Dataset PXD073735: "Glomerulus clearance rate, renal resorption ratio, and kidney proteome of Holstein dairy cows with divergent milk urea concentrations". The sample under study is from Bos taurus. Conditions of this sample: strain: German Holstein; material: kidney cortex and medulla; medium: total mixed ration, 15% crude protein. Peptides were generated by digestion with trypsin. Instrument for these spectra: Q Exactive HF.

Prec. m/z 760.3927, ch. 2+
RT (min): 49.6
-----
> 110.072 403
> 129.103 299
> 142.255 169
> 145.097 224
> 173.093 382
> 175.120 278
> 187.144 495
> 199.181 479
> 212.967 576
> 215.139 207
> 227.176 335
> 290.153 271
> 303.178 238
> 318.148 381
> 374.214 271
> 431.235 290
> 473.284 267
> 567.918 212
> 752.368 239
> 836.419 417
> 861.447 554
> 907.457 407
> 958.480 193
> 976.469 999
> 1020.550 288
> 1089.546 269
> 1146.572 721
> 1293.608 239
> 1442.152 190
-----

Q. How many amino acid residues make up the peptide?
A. 14 amino acid residues.

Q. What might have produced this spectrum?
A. LIM[Oxidation]GLDGTTEGLQR
Estimated probability: 99%

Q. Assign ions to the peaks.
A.
ion	m/z
y1	175.120
y2	303.178
y4	473.284
y8	861.447
y9	976.469
y10	1089.546
y11	1146.572
y12	1293.608
b2	227.176
b3	374.214
b4	431.235
a2	199.181
internal IM[Oxidation]G	318.148

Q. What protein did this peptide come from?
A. Serine palmitoyltransferase long chain base subunit 3 (SPTLC3, A0ABI0NZP2), residues 414 to 427.

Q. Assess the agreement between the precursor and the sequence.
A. Error in ppm: -0.2 (calculated m/z 760.3929).